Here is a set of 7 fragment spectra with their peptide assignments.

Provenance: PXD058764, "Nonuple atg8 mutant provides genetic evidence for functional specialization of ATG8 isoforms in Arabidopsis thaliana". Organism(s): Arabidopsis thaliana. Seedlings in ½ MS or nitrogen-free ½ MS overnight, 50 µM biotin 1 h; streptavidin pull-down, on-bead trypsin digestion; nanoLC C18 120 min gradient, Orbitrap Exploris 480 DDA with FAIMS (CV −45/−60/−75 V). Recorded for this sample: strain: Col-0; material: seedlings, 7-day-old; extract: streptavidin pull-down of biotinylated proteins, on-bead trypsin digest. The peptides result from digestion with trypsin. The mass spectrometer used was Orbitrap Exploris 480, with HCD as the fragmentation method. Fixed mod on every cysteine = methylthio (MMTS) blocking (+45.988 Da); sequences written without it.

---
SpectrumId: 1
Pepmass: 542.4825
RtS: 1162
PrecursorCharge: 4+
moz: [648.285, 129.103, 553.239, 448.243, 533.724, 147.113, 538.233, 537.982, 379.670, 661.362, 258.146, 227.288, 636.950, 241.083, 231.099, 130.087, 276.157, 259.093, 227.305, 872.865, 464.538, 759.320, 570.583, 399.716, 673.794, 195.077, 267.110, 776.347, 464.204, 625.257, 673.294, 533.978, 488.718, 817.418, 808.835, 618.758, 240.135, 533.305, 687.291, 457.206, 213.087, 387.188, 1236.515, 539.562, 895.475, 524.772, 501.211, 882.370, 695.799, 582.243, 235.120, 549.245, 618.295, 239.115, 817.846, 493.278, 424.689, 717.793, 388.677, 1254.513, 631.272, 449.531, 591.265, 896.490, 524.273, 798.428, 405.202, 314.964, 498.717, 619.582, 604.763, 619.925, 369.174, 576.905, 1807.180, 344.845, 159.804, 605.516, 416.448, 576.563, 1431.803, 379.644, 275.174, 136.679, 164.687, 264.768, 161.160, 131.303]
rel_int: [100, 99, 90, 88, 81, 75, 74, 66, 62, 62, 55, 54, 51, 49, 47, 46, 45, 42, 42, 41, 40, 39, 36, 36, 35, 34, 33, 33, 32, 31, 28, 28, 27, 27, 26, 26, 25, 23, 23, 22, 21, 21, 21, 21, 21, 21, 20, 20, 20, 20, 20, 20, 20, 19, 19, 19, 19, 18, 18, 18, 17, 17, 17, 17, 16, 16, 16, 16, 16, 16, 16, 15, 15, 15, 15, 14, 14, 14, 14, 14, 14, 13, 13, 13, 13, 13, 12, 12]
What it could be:
  EEAQHRDQEMHQGGEEEK (99%)
Elemental formula: C85H131N29O36S
Theoretical neutral mass: 2165.9032 Da
Peak identities: 129.10 is y1-18 | 130.09 is y1-17 | 147.11 is y1 | 231.10 is a2 | 241.08 is b2-18 | 258.15 is y2-18 | 259.09 is b2 | 276.16 is y2 | 379.67 is y7-18(2+) | 387.19 is y3-18 | 388.68 is y7(2+) | 405.20 is y3 | 424.69 is b7-18(2+) | 457.21 is y8(2+) | 464.54 is b11(3+) | 488.72 is b8-18(2+) | 537.98 is parent-18(4+) | 538.23 is parent-17(4+) | 553.24 is b9-18(2+) | 570.58 is y14(3+) | 591.27 is y5 | 618.76 is b10-18(2+) | 636.95 is y16(3+) | 648.29 is y6 | 687.29 is b11-18(2+) | 759.32 is y7-17 | 776.35 is y7 | 808.84 is b14-17(2+) | 872.87 is b15-18(2+) | 1236.52 is b10-18 | 1254.51 is b10

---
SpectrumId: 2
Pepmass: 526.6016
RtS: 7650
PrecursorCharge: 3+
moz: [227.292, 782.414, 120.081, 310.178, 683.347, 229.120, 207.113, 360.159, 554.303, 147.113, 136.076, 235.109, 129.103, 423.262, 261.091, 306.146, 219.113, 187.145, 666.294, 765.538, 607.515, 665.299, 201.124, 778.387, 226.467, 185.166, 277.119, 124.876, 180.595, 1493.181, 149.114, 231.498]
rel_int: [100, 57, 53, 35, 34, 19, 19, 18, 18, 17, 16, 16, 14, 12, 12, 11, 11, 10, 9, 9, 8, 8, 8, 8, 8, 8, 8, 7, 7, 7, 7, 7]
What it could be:
  FASFETIVEMIYK (99%)
Elemental formula: C75H112N14O21S
Theoretical neutral mass: 1576.7847 Da
Organism: Arabidopsis thaliana
Peak identities: 120.08 is Imm-F | 129.10 is y1-18 | 136.08 is Imm-Y | 147.11 is y1 | 201.12 is internal VE-28 | 207.11 is internal SF-28 | 219.11 is b2 | 229.12 is internal VE | 235.11 is internal SF | 261.09 is internal EM | 277.12 is internal FE | 306.15 is b3 | 310.18 is y2 | 360.16 is internal VEM | 423.26 is y3 | 554.30 is y4 | 665.30 is b6-18 | 683.35 is y5 | 778.39 is b7-18 | 782.41 is y6

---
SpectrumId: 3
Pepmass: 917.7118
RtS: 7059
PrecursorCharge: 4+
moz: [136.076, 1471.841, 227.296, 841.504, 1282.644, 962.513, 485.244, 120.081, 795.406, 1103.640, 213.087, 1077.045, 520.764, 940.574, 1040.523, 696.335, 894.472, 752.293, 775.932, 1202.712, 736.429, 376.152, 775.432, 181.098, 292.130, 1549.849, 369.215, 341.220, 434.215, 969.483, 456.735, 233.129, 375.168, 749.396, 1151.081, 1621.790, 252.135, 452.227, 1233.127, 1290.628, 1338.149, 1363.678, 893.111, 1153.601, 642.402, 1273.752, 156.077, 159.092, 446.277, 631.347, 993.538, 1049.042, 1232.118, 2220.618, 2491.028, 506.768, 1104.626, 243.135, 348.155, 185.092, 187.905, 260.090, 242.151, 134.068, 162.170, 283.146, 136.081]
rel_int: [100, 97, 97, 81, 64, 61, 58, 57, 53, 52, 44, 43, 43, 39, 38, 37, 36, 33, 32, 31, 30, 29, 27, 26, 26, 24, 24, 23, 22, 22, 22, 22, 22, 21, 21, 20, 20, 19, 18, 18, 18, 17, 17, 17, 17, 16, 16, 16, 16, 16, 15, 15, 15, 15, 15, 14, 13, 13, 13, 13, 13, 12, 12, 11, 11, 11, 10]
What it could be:
  VAASGFYVVVPDYFGGDPYNPSNQDRPIPVWIK (90%)
Elemental formula: C173H247N41O48
Theoretical neutral mass: 3666.8147 Da
Peak identities: 120.08 is Imm-F | 136.08 is Imm-Y | 159.09 is Imm-W | 242.15 is b3 | 292.13 is internal SGF | 375.17 is internal PYN | 376.15 is internal PDY | 446.28 is y3 | 642.40 is y5 | 696.34 is b7 | 775.43 is y13(2+) | 775.93 is y13(2+) M+1 | 795.41 is b8 | 894.47 is b9 | 962.51 is y16(2+) | 993.54 is b10 | 1077.05 is y19(2+) | 1232.12 is y21(2+) | 1338.15 is y23(2+) | 1549.85 is y13

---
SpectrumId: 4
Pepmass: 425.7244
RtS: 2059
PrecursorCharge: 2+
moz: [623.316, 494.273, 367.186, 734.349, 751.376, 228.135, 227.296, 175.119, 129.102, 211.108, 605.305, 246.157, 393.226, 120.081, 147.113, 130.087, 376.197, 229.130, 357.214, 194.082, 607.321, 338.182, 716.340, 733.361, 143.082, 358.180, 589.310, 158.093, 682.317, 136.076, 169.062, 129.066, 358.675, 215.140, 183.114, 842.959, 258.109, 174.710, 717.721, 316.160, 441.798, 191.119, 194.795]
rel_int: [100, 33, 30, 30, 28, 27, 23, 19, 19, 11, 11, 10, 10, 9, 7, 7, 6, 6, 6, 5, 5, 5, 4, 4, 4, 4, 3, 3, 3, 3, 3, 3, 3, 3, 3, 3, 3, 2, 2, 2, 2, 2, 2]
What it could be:
  VQETFAR (99%)
Elemental formula: C37H59N11O12
Theoretical neutral mass: 849.4345 Da
Peak identities: 120.08 is Imm-F | 158.09 is y1-17 | 175.12 is y1 | 211.11 is b2-17 | 228.14 is b2 | 229.13 is y2-17 | 246.16 is y2 | 258.11 is internal QE | 367.19 is y6-18(2+) | 393.23 is y3 | 494.27 is y4 | 623.32 is y5 | 733.36 is y6-18 | 734.35 is y6-17 | 751.38 is y6

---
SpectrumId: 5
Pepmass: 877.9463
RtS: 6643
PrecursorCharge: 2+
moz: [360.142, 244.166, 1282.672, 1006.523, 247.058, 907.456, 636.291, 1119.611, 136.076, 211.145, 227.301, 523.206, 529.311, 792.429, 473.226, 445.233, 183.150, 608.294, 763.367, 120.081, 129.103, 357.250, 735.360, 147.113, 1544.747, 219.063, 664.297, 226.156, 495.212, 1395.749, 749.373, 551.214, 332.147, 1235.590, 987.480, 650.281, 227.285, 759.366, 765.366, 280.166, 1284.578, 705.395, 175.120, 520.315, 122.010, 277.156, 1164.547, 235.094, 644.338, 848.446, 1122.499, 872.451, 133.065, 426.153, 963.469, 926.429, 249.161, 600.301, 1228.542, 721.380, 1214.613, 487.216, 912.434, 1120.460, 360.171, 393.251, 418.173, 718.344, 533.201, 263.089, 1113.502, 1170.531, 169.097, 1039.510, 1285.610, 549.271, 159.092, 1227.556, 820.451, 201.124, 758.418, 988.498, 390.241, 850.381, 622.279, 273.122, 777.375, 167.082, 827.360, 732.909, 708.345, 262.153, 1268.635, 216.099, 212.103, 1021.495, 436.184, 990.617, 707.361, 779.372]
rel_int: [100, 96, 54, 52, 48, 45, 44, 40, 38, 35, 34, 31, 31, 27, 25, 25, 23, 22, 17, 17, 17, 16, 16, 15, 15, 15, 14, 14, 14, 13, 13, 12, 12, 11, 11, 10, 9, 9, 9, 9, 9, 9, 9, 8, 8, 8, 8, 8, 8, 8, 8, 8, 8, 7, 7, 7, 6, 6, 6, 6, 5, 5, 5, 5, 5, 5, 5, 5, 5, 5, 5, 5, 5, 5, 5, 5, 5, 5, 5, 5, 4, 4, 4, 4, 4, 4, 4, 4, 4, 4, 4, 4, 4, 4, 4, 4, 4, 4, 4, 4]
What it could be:
  LPCIYLVDSGGAYLPK (99%)
Elemental formula: C81H127N17O22S2
Theoretical neutral mass: 1753.8783 Da
Peak identities: 129.10 is y1-18 | 136.08 is Imm-Y | 147.11 is y1 | 183.15 is a2 | 211.15 is b2 | 219.06 is internal PC-28 | 226.16 is y2-18 | 235.09 is internal CI-28 | 244.17 is y2 | 247.06 is internal PC | 249.16 is internal IY-28 | 263.09 is internal CI | 273.12 is internal SGGA | 277.16 is internal IY | 332.15 is a3 | 357.25 is y3 | 360.14 is b3 | 390.24 is internal IYL | 426.15 is internal CIY | 445.23 is a4 | 473.23 is b4 | 520.32 is y4 | 523.21 is internal PCIY | 608.29 is a5 | 636.29 is b5 | 705.40 is y7 | 721.38 is a6 | 735.36 is internal PCIYLV | 749.37 is b6 | 792.43 is y8 | 820.45 is a7 | 848.45 is b7 | 907.46 is y9 | 963.47 is b8 | 1006.52 is y10 | 1119.61 is y11 | 1164.55 is b11 | 1235.59 is b12 | 1282.67 is y12 | 1395.75 is y13 | 1544.75 is y14

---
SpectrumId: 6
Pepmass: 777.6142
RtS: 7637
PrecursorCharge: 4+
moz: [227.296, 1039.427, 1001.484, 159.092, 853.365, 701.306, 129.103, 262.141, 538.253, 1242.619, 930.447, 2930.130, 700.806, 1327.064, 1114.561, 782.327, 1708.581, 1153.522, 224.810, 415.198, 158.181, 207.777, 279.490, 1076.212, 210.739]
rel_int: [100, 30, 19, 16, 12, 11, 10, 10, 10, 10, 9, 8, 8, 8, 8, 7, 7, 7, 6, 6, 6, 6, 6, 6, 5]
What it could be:
  KVEDSIEEAIQWLDGNQLGEADEFEDK (90%)
Elemental formula: C134H203N33O52
Theoretical neutral mass: 3106.4255 Da
Organism: Arabidopsis thaliana
Peak identities: 129.10 is y1-18 | 159.09 is Imm-W | 262.14 is y2 | 415.20 is internal WLD | 538.25 is y4 | 782.33 is y6 | 853.37 is y7 | 930.45 is b8 | 1001.48 is b9 | 1039.43 is y9 | 1114.56 is b10 | 1242.62 is b11

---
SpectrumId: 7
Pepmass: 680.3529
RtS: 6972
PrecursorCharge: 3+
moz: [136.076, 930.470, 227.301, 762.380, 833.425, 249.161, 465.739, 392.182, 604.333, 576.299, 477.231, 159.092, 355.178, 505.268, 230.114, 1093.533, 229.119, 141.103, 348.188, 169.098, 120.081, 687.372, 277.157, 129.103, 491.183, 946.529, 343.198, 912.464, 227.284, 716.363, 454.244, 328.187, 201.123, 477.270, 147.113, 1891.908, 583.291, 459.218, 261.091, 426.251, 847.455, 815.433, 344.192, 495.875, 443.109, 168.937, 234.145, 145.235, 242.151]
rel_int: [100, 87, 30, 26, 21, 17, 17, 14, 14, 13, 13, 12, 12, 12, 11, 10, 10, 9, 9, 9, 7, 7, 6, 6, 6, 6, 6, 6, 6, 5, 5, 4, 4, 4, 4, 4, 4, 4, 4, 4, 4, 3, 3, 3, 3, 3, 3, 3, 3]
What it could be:
  YIDLVTQLYPAWVEGGSK (99%)
Elemental formula: C96H143N21O28
Theoretical neutral mass: 2038.0411 Da
Peak identities: 129.10 is y1-18 | 136.08 is Imm-Y | 141.10 is internal PA-28 | 147.11 is y1 | 159.09 is Imm-W | 169.10 is internal PA | 201.12 is internal VT | 229.12 is internal ID | 230.11 is y5-18(2+) | 234.15 is y2 | 242.15 is internal QL | 249.16 is a2 | 277.16 is b2 | 328.19 is internal DLV | 343.20 is internal TQL | 348.19 is y4 | 355.18 is internal PAW | 392.18 is b3 | 454.24 is internal PAWV | 459.22 is y5-18 | 465.74 is y9(2+) | 477.23 is y5 | 477.27 is a4 | 505.27 is b4 | 576.30 is y6 | 583.29 is internal PAWVE | 604.33 is b5 | 687.37 is b6-18 | 762.38 is y7 | 815.43 is b7-18 | 912.46 is y9-18 | 930.47 is y9 | 946.53 is b8 | 1093.53 is y10